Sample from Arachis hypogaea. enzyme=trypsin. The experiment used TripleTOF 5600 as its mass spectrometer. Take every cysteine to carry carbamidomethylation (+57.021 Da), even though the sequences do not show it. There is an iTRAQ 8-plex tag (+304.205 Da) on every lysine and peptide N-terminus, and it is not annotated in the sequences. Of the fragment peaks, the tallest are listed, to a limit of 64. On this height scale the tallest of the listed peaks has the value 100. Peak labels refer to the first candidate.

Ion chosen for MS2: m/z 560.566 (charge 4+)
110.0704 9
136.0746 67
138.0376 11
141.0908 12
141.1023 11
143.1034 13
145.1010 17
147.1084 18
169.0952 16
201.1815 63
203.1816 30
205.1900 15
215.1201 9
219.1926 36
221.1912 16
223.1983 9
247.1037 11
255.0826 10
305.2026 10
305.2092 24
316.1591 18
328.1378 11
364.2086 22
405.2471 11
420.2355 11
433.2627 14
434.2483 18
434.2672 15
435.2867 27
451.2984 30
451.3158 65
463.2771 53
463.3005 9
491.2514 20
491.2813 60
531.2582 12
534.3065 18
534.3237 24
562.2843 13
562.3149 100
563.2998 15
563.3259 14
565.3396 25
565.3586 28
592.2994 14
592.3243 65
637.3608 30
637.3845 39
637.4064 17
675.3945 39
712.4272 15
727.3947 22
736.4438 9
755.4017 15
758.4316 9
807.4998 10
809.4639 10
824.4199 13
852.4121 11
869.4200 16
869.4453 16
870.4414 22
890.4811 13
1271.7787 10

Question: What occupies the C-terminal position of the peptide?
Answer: Lysine, written K.

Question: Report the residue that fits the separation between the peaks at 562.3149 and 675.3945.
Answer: gap=113.0796; residue=leucine or isoleucine (L/I); residue mass=113.0841

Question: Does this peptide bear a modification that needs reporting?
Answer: None.

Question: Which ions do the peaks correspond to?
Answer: 451.3158 y1 | 637.3845 y3 | 736.4438 y4 | 807.4998 y5 | 434.2483 b1 | 491.2813 b2 | 562.3149 b3 | 675.3945 b4 | 890.4811 b7 | 563.3259 y2-NH3 | 758.4316 b5-H2O | 463.2771 a2 | 534.3237 a3 | 305.2092 intact tag

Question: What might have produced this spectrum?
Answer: EGAITGGPAFVQAVGEK - 0.99

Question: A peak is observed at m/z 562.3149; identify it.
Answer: m/z 562.3149 = b3; the first 3 residues (EGA), charge 1+.